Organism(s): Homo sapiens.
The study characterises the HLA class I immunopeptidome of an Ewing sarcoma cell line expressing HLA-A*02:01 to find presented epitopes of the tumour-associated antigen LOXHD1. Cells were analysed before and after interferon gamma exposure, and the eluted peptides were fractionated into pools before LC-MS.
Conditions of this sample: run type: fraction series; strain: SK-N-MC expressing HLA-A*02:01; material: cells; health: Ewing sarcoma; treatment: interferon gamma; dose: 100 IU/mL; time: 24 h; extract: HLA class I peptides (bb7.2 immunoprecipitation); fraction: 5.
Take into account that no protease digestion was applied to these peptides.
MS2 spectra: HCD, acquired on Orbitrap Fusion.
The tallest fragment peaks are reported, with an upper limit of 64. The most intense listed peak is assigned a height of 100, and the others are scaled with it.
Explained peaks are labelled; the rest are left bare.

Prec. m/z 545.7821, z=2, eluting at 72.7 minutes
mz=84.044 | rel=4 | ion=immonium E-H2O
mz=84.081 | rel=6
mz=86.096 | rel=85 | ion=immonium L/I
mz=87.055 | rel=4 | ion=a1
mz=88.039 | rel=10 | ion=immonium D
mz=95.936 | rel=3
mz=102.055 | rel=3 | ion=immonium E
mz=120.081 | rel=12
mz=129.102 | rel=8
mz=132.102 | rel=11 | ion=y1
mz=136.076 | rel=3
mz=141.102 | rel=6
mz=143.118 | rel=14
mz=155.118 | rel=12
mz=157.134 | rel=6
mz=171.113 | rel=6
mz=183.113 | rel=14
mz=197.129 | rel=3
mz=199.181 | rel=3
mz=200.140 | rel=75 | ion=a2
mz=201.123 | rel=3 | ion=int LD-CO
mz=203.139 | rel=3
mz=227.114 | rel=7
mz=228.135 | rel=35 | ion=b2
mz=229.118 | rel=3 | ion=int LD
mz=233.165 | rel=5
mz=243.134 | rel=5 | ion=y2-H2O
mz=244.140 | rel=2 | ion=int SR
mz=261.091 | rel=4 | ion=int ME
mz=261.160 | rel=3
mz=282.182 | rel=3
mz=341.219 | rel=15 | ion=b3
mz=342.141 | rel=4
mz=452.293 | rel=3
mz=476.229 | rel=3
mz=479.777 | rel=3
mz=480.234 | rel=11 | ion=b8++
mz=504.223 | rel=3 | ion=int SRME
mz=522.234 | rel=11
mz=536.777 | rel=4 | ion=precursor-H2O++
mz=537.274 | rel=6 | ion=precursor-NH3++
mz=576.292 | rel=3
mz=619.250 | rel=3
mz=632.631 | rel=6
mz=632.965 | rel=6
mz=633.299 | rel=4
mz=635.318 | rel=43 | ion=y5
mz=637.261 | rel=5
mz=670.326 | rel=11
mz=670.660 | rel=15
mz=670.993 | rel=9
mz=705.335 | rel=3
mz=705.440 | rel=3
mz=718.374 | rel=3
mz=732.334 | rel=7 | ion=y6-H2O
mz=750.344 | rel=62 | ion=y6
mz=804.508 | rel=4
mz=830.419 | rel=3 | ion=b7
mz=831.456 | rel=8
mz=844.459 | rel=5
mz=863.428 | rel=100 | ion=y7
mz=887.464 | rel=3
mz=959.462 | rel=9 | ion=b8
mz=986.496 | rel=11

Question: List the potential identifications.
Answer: NLLDSRMEI
Posterior probability: 0.99